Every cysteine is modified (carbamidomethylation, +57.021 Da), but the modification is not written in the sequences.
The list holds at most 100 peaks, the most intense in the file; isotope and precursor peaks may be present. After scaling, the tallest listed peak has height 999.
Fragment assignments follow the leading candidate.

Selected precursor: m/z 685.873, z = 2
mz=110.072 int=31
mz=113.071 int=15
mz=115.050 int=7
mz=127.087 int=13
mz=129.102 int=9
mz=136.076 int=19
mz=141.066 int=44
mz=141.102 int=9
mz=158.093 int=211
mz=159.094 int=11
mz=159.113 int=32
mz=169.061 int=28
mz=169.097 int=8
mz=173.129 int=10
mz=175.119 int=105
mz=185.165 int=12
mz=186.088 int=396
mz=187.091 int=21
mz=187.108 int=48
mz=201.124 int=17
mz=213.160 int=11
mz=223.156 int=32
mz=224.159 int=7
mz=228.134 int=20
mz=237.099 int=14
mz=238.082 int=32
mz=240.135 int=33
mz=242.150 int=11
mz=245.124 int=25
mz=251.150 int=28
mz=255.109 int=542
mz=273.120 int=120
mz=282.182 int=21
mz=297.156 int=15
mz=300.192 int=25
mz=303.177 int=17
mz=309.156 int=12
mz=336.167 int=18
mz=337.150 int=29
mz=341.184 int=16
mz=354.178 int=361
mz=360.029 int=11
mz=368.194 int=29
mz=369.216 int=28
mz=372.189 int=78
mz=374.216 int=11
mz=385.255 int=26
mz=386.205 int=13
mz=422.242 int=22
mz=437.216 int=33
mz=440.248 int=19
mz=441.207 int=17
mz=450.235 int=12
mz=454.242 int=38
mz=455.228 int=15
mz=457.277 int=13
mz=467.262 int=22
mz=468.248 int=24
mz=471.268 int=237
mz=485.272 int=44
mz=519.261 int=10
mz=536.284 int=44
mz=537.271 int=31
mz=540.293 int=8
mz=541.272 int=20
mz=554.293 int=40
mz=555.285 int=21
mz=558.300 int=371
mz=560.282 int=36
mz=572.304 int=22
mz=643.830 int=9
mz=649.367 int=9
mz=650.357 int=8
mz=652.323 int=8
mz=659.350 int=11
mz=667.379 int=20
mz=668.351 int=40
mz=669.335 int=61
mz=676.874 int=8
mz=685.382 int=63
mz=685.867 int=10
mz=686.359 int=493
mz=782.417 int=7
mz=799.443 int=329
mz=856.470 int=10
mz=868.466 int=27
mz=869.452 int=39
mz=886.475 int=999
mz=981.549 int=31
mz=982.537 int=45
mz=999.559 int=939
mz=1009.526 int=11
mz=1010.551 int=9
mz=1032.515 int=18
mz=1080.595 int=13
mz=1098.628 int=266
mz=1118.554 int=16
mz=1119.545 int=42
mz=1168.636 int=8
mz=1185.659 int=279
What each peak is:
175.119,y1
303.177,y2
374.216,y3
471.268,y4
558.300,y5
799.443,y7
886.475,y8
999.559,y9
1098.628,y10
1185.659,y11
186.088,b2
273.120,b3
372.189,b4
485.272,b5
572.304,b6
454.242,y4-NH3
540.293,y5-H2O
541.272,y5-NH3
669.335,y6-NH3
782.417,y7-NH3
868.466,y8-H2O
869.452,y8-NH3
981.549,y9-H2O
982.537,y9-NH3
1168.636,y11-NH3
169.061,b2-NH3
255.109,b3-H2O
354.178,b4-H2O
467.262,b5-H2O
468.248,b5-NH3
554.293,b6-H2O
667.379,b7-H2O
158.093,a2
245.124,a3
457.277,a5
676.874,p-H2O²⁺
141.102,PA-CO internal
159.113,SV-CO internal
169.097,PA internal
173.129,LS-CO internal
185.165,VL-CO internal
187.108,SV internal
201.124,LS internal
213.160,VL internal
242.150,LQ internal
282.182,SVL-H2O internal
297.156,PAQ internal
300.192,SVL internal
159.094,a2 isotope
187.091,b2 isotope
Best hit: NASVLSLQSPAQR - firm, 99%
PTMs: none
Molecular formula: C57H99N19O20
Explained intensity: 80%
Bond coverage: 10 of 12
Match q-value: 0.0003

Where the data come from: The sample was prepared from Enterobacter cloacae. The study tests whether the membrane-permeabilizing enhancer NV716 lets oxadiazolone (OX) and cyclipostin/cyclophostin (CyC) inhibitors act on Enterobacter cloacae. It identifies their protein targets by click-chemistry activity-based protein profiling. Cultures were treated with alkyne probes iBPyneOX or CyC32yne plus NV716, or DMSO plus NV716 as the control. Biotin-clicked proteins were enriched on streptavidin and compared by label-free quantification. Experimental condition: strain: ATCC 23355; material: cell lysate; extract: streptavidin enrichment of click-labelled proteins. Proteins were cut into peptides with trypsin. The instrument in this experiment was Q Exactive Plus. The software merged each recognised isotope cluster into one peak at charge 1.